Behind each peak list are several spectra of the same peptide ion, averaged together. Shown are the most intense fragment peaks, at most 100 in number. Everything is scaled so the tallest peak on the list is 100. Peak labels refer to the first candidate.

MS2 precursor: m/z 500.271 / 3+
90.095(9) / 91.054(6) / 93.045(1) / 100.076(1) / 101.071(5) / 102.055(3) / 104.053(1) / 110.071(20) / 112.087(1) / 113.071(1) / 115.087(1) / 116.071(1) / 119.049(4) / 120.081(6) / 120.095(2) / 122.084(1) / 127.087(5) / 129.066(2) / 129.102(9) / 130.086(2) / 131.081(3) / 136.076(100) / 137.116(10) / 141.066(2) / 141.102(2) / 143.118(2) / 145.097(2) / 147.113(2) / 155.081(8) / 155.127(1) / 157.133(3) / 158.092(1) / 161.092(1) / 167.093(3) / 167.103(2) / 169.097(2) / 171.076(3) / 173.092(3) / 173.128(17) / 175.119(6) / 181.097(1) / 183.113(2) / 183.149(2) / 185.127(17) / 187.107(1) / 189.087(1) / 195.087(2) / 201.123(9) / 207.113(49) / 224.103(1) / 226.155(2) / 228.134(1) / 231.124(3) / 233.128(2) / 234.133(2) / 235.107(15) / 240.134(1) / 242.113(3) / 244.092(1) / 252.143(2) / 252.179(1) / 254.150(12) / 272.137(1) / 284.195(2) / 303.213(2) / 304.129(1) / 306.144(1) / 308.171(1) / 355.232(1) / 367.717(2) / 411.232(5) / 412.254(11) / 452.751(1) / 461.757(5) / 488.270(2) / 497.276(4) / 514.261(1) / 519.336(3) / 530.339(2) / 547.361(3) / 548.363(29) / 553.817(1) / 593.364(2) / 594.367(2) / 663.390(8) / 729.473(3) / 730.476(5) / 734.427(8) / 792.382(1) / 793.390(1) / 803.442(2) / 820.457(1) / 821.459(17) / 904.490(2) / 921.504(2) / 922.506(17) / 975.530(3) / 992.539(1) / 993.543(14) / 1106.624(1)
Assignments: y1 185.127 | y2 284.195 | y3 355.232 | y4 412.254 | y5 548.363 | y6 663.390 | y7 734.427 | y7 2+ 367.717 | y8 821.459 | y8 2+ 411.232 | y9 922.506 | y9 2+ 461.757 | y10 993.543 | y10 2+ 497.276 | y11 1106.624 | y11 2+ 553.817 | b2 235.107 | b3 306.144 | y8-H2O 803.442 | y9-H2O 904.490 | y9-H2O 2+ 452.751 | y10-H2O 975.530 | y10-H2O 2+ 488.270 | a2 207.113 | internal GA-CO 101.071 | internal GA 129.066 | internal AT-CO 145.097 | internal AT-H2O 155.081 | internal TS-CO 161.092 | internal TS-H2O 171.076 | internal AT 173.092 | internal SL-CO 173.128 | internal SL-H2O 183.113 | internal TS 189.087 | internal SL 201.123 | internal GAV 228.134 | internal DK[+8.0142] 252.143 | Imm-Y 136.076
First choice: AYASLATSADK[+8.0142]GAVR[+10.0083]
P(correct): 0.99
Runners-up: -
Explained intensity: 67%; Backbone bonds with an ion: 13 of 14; Source protein: Dihydroxy-acid dehydratase (ilvD, P05791); Position in protein: 595-609; Protein's organism: Escherichia coli

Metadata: Sample species: Escherichia coli. Fragmentation technique: HCD.